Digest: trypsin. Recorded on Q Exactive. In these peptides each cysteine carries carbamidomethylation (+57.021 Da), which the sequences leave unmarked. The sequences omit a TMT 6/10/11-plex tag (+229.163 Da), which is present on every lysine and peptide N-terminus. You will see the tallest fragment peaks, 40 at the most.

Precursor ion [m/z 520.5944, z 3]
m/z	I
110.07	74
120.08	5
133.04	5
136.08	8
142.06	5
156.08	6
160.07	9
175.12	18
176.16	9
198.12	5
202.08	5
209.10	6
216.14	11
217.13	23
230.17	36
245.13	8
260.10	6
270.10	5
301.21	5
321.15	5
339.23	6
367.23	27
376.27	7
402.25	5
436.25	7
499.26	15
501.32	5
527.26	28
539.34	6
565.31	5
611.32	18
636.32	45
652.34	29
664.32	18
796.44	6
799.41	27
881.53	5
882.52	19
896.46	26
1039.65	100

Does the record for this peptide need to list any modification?
No reportable modification.

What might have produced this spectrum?
HCHPFSNLYR
Confidence in the match: 99%
Other contenders: -

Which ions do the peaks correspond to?
175.12 y1, 565.31 y4, 652.34 y5, 799.41 y6, 896.46 y7, 367.23 b1, 527.26 b2, 664.32 b3, 321.15 y2-17, 339.23 a1, 499.26 a2, 636.32 a3, 202.08 int SN, 217.13 int PF-28, 245.13 int PF, 110.07 imm(H), 120.08 imm(F), 133.04 imm(C(cam)), 136.08 imm(Y), 230.17 tag ion

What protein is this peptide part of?
Phospholipase A2-like central domain-containing protein (NEMVEDRAFT_v1g39271, A7RYD7), residues 52 to 61.

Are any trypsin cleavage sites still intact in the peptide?
No missed cleavages.

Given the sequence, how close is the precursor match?
The calculated m/z equals 520.5961; accordingly, the error equals -3.4 ppm.